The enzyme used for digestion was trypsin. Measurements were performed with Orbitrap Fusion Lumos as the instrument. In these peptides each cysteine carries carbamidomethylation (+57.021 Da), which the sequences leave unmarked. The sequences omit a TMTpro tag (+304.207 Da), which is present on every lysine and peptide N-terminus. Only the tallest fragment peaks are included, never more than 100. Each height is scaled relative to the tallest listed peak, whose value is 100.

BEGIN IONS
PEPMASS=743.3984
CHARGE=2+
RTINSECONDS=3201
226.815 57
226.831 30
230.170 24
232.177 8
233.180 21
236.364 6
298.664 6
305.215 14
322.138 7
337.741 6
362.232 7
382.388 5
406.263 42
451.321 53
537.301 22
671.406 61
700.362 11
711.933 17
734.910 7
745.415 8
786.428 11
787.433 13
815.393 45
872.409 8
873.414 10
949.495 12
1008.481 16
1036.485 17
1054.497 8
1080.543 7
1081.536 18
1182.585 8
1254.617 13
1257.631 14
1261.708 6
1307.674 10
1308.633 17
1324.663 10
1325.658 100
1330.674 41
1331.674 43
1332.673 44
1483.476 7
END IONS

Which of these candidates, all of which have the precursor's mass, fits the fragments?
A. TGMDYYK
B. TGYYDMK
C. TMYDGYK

Candidate C, TMYDGYK. The matched b and y ions number 4 for A, 3 for B and 10 for C.

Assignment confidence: 99%
Peaks accounted for: 451.321 (y1+), 671.406 (y3+), 786.428 (y4+), 949.495 (y5+), 1080.543 (y6+), 406.263 (b1+), 537.301 (b2+), 700.362 (b3+), 815.393 (b4+), 872.409 (b5+), 305.215 (intact tag)